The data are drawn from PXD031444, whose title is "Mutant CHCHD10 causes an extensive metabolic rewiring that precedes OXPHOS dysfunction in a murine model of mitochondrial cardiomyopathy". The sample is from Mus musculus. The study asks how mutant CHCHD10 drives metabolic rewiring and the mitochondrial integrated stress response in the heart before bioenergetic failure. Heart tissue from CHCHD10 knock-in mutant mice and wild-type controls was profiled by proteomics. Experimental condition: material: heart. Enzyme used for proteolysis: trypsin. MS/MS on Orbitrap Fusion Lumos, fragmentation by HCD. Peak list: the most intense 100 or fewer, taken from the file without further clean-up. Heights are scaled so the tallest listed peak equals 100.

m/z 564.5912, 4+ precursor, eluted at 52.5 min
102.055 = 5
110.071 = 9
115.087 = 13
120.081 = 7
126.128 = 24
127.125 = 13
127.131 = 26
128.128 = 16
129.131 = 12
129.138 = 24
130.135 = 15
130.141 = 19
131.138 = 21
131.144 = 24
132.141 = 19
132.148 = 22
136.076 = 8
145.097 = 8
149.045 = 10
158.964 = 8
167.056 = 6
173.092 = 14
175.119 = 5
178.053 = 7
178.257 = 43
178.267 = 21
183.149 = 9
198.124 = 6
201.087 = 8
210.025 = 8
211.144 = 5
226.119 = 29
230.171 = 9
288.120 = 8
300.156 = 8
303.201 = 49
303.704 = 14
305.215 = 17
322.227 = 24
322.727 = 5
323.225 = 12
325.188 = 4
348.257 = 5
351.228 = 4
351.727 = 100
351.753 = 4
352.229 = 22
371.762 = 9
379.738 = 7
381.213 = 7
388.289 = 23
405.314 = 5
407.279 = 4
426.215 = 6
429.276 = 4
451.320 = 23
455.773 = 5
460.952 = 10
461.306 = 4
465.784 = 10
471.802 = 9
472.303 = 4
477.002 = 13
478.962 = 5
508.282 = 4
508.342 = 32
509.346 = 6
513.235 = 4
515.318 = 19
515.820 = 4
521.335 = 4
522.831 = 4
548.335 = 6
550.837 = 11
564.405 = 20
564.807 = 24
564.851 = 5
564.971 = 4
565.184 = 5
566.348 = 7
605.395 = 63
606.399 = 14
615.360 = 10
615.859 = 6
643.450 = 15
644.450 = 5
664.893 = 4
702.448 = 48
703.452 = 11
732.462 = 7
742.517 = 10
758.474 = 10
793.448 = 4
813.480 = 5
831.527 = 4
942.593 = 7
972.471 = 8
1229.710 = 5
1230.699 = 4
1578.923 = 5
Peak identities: 102.055 -> imm(E) | 126.128 -> reporter ion | 127.125 -> reporter ion | 127.131 -> reporter ion | 128.128 -> reporter ion | 129.131 -> reporter ion | 129.138 -> reporter ion | 130.135 -> reporter ion | 130.141 -> reporter ion | 131.138 -> reporter ion | 131.144 -> reporter ion | 132.141 -> reporter ion | 132.148 -> reporter ion | 145.097 -> a2 | 173.092 -> b2 | 183.149 -> int(PI-CO) | 198.124 -> int(PQ-CO) | 201.087 -> int(AE) | 211.144 -> int(PI) | 226.119 -> int(PQ) | 288.120 -> b3 | 300.156 -> int(VAE) | 303.201 -> y3++ | 303.704 -> y3++ isotope | 305.215 -> whole tag | 325.188 -> int(VPQ) | 351.727 -> y4++ | 352.229 -> y4++ isotope | 451.320 -> y1 | 455.773 -> y6-NH3++ | 465.784 -> b6++ | 508.342 -> y2 | 509.346 -> y2 isotope | 515.318 -> b7++ | 515.820 -> b7++ isotope | 550.837 -> b8++ | 605.395 -> y3 | 606.399 -> y3 isotope | 615.360 -> b9++ | 615.859 -> b9++ isotope | 643.450 -> int(PIK[TMTpro]) | 644.450 -> int(PIK[TMTpro]) isotope | 664.893 -> b10++ | 702.448 -> y4 | 703.452 -> y4 isotope | 732.462 -> int(K[TMTpro]VAE) | 742.517 -> int(PIK[TMTpro]V) | 758.474 -> int(DPIK[TMTpro]) | 813.480 -> y5-NH3 | 942.593 -> int(PIK[TMTpro]VAE) | 1229.710 -> b9
Best candidate: TADPIK[TMTpro]VAEVPQPPGK[TMTpro]
Match confidence: 0.90
Molecular formula: C90[13C]14H173N21[15N]4O29; Backbone bonds with an ion: 11 of 15; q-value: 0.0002; Neutral mass: 2254.336 Da; Residues whose order the peaks leave open: T1-A2, P4-K6, P11-Q12